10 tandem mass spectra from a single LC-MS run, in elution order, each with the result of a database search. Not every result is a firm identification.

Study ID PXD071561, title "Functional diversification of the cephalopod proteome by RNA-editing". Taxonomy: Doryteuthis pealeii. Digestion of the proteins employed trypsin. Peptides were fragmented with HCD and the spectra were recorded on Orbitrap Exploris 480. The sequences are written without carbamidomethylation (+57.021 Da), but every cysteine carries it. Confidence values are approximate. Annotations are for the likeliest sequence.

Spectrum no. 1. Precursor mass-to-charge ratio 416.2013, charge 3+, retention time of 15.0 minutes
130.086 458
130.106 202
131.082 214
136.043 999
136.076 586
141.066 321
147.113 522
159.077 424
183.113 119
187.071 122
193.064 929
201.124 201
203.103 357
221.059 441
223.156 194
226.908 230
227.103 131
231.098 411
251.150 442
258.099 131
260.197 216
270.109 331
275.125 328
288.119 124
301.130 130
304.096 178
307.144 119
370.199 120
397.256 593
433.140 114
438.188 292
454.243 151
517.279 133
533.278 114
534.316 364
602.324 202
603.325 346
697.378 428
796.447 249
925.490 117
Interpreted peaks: 147.113 y1, 260.197 y2, 397.256 y3, 534.316 y4, 697.378 y5, 796.447 y6, 925.490 y7, 221.059 b2, 130.086 y1-NH3, 454.243 y7-H2O^2+, 533.278 y9-H2O^2+, 304.096 b3-H2O, 433.140 b4-H2O, 136.043 a1, 193.064 a2, 131.082 internal GT-CO, 141.066 internal GT-H2O, 159.077 internal GT, 203.103 internal TE-CO, 223.156 internal HL-CO, 231.098 internal TE, 251.150 internal HL, 270.109 internal GTE-H2O, 275.125 internal HH, 288.119 internal GTE, 301.130 internal YH, 438.188 internal YHH, 136.076 imm(Y)
Suggested sequence: M(diox)GTEVYHHLK, probability 90%

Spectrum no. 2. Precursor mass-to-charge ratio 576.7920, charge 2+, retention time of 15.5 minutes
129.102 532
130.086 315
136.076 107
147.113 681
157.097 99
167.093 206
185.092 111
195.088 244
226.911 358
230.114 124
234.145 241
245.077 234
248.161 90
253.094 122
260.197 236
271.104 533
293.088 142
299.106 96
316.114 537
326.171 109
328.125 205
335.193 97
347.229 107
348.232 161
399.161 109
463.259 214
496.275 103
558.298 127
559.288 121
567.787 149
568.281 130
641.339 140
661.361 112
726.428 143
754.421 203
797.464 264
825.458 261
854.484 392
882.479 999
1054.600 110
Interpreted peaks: 271.104 y2, 328.125 y3, 399.161 y4, 641.339 b6, 754.421 b7, 825.458 b8, 882.479 b9, 253.094 y2-H2O, 230.114 a2, 726.428 a7, 797.464 a8, 854.484 a9, 567.787 p-H2O^2+, 568.281 p-NH3^2+
Suggested sequence: QERAGVLAGHD, probability 80%

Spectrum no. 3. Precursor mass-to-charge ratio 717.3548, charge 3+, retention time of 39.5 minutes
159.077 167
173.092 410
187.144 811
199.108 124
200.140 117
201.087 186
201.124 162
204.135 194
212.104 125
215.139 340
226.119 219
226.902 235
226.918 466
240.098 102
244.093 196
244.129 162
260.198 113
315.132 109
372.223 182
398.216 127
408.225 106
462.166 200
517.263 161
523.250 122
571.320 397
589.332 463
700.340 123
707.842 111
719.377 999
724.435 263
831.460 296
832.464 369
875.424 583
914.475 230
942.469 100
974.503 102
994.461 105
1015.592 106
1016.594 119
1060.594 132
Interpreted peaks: 408.225 y3, 523.250 y4, 994.461 y8, 875.424 y14^2+, 215.139 b2, 914.475 b8, 187.144 a2
Suggested sequence: TLVSRNNQ(deam)LENTQQDNFK, probability 30%; alternatively TLVSRN(deam)NQLENTQQDNFK, probability 25%; alternatively TLVSRNN(deam)QLENTQQDNFK, probability 20%

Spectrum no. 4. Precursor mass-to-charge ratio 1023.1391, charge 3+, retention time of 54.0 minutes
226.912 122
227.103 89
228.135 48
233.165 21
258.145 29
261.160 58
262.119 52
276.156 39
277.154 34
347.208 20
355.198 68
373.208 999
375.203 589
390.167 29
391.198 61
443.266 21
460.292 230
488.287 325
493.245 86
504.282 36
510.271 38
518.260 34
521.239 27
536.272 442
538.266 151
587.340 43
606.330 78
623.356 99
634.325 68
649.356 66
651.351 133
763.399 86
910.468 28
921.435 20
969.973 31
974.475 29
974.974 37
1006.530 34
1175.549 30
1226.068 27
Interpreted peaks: 587.340 y5, 974.475 y17^2+, 1175.549 y21^2+, 1226.068 y22^2+, 974.974 y17^2+ M+1
Suggested sequence: VDN(deam)SSLTGESEPQSRSAEFTNENPLETK, probability 50%

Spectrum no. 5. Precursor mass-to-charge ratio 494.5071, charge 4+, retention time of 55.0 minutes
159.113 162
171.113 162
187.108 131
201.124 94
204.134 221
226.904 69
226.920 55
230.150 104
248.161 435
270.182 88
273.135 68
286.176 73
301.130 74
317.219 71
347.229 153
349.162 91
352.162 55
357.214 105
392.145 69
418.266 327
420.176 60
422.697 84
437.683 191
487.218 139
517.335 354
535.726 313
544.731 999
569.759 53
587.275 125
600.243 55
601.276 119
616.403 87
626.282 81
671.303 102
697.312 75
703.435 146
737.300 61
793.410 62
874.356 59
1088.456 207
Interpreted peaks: 248.161 y2, 347.229 y3, 418.266 y4, 517.335 y5, 616.403 y6, 703.435 y7, 352.162 b3, 626.282 b5, 697.312 b6, 349.162 b6^2+, 422.697 b7^2+, 487.218 b8^2+, 1088.456 b9, 544.731 b9^2+, 601.276 b10^2+, 230.150 y2-H2O, 201.124 y4-NH3^2+, 535.726 b9-H2O^2+, 671.303 b12-H2O^2+, 187.108 a2, 171.113 internal VA, 270.182 internal VVA, 286.176 internal SVV, 357.214 internal ASVV, 392.145 internal FQ(deam)D
Suggested sequence: VDHHHAFQ(deam)DIASVVAVTK, probability 98%

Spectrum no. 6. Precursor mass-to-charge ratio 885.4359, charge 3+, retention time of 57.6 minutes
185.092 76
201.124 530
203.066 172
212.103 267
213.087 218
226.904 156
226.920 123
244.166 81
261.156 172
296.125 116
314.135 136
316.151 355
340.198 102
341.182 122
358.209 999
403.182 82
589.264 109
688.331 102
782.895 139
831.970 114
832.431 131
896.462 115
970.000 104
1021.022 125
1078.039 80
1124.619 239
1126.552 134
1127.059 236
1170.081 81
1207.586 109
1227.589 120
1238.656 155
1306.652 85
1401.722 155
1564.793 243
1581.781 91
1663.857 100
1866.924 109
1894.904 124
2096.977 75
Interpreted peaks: 261.156 y2, 358.209 y3, 1124.619 y11, 1238.656 y12, 1401.722 y13, 1564.793 y14, 782.895 y14^2+, 1663.857 y15, 832.431 y15^2+, 896.462 y16^2+, 970.000 y17^2+, 1078.039 y19^2+, 1126.552 y20^2+, 1170.081 y21^2+, 1227.589 y22^2+, 201.124 b2, 316.151 b3, 403.182 b4, 340.198 y3-H2O, 341.182 y3-NH3, 185.092 internal SP, 203.066 internal DS, 212.103 internal NP, 213.087 internal PD, 296.125 internal PDT-H2O, 314.135 internal PDT, 589.264 internal PDTFQ, 688.331 internal PDTFQV, 1127.059 y20^2+ M+1
Suggested sequence: SLDSPDTFQVYYNPSRAQGGIPNK, probability 99%

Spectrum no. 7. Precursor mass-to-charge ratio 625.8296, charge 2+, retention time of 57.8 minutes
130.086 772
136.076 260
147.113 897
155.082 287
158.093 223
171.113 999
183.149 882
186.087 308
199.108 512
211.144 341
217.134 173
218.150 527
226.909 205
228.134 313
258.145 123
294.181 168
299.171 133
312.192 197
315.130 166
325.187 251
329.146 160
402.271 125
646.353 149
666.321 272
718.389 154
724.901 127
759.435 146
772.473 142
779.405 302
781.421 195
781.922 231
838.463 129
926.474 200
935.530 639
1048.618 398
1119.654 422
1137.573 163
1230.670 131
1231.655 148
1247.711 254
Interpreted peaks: 147.113 y1, 666.321 y5, 779.405 y6, 926.474 y7, 1137.573 y10, 171.113 b2, 228.134 b3, 325.187 b4, 130.086 y1-NH3, 258.145 y2-NH3
Suggested sequence: LGGPFLNSW(kyn)QK, probability 85%

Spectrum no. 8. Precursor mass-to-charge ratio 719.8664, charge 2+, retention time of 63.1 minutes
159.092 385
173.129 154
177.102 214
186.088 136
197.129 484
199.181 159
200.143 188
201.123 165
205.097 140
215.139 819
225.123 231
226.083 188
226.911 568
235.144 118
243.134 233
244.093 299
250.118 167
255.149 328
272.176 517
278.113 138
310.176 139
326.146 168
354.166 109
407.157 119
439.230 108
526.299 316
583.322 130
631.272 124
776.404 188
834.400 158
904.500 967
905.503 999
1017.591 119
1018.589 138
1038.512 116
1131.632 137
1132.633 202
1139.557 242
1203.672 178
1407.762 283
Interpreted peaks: 310.176 y2, 1038.512 y9, 1139.557 y10, 272.176 a2, 159.092 imm(W)
Suggested sequence: WLTSDQLADVYK, probability 55%

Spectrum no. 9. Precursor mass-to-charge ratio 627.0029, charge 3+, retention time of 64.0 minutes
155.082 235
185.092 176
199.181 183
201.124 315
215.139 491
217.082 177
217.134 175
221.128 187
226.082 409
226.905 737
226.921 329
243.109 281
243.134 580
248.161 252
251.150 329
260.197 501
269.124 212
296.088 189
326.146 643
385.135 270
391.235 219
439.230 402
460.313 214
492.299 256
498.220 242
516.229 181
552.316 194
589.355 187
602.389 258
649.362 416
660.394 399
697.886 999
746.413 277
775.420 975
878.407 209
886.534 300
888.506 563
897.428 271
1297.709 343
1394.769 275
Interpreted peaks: 260.197 y2, 460.313 y4, 589.355 y5, 660.394 y6, 775.420 y7, 888.506 y8, 1394.769 y12, 697.886 y12^2+, 243.109 b2, 878.407 b7, 492.299 y9-H2O^2+, 226.082 b2-NH3
Suggested sequence: NQELHQQLLDAQ(deam)SLIK, probability 99%

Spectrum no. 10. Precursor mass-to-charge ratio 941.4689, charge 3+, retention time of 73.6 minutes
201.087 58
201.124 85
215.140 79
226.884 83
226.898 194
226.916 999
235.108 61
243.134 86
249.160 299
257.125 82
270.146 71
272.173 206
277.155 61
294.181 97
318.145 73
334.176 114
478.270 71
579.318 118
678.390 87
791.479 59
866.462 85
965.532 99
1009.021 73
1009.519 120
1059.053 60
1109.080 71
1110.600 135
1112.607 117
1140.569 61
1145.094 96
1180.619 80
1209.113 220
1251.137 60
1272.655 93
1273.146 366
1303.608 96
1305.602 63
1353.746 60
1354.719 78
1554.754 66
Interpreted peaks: 294.181 y2, 579.318 y5, 678.390 y6, 866.462 y8, 965.532 y9, 1112.607 y10, 1303.608 b11, 277.155 y2-NH3, 1354.719 y13-NH3, 318.145 b3-H2O
Suggested sequence: TSFLFRYADDSFTSAFVSTVGIDFK selected as M+1, probability 90%